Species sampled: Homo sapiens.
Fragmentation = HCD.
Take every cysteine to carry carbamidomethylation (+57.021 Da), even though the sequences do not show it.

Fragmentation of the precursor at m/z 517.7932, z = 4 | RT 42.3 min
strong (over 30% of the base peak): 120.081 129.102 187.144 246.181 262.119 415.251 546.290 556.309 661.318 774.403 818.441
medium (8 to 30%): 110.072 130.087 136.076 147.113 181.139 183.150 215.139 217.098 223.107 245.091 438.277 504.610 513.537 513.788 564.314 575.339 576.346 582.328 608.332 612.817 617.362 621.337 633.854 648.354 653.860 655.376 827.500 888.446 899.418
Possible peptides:
- KMEIATKDPLNPIKQDVK (probable, 90%)
Modifications: none
Formula: C91H158N24O28S
Source protein: Inorganic pyrophosphatase (PPA1, Q15181)
Position in protein: 57-74
Organism: Homo sapiens
Observed mass: 2067.144 Da
Residues the ladder does not order: K1-K7, P9-L10, P12-I13, K14-D16
What each peak is:
  129.102 y1-18
  130.087 y1-17
  147.113 y1
  246.181 y2
  513.537 p-17(4+)
  513.788 p-17(4+) M+1
  564.314 b10(2+)
  576.346 y10(2+)
  582.328 int(PIKQD)
  608.332 b16(3+)
  612.817 b11-17(2+)
  617.362 y5
  621.337 b11(2+)
  633.854 y11(2+)
  827.500 y7